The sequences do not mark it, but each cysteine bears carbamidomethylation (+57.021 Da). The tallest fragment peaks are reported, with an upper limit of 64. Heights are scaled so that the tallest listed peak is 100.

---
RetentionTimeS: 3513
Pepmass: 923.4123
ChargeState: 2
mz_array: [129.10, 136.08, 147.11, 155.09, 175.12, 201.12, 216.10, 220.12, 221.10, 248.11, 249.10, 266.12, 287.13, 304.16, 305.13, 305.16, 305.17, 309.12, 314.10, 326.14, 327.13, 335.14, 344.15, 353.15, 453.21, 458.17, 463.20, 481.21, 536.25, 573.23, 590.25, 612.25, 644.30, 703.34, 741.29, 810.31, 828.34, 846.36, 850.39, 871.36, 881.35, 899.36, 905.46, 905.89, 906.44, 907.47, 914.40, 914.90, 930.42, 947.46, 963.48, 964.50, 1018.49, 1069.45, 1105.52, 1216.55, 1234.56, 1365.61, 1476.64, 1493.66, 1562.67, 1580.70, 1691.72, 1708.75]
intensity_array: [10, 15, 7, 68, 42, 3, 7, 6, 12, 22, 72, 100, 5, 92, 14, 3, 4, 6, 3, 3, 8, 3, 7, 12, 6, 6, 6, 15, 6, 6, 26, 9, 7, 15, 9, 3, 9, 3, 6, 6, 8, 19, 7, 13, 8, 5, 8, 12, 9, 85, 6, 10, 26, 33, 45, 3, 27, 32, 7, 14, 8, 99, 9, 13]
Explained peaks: y1 at 175.12, int. QS at 216.10, b2-H2O at 248.11, b2-NH3 at 249.10, b2 at 266.12, y2-NH3 at 287.13, y2 at 304.16, int. QSQ-H2O at 326.14, b3-H2O at 335.14, int. QSQ at 344.15, b3 at 353.15, a4 at 453.21, b4-H2O at 463.20, b4 at 481.21, y5-NH3 at 573.23, y5 at 590.25, b5 at 612.25, int. PFLGND at 644.30, y6 at 703.34, b6 at 741.29, b7-H2O at 810.31, b7 at 828.34, y15-NH3 2+ at 846.36, y7 at 850.39, b8-H2O at 881.35, b8 at 899.36, p-H2O 2+ at 914.40, p-NH3 2+ at 914.90, y8-NH3 at 930.42, y8 at 947.46, y9 at 1018.49, y10 at 1105.52, y11-H2O at 1216.55, y11 at 1234.56, y12 at 1365.61, y13-NH3 at 1476.64, y13 at 1493.66, y14-H2O at 1562.67, y14 at 1580.70, y15-NH3 at 1691.72, y15 at 1708.75
Likeliest peptide: HQSQMESAPFLGNDER
Confidence in the match: 99%
Other possibilities: none in contention
Modifications: none | Chemical formula: C76H116N24O28S | Precursor error: -0.6 ppm | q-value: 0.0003

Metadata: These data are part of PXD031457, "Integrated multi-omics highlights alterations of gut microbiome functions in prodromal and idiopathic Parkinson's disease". Peptides were produced with trypsin as the protease. The data come from Q Exactive HF.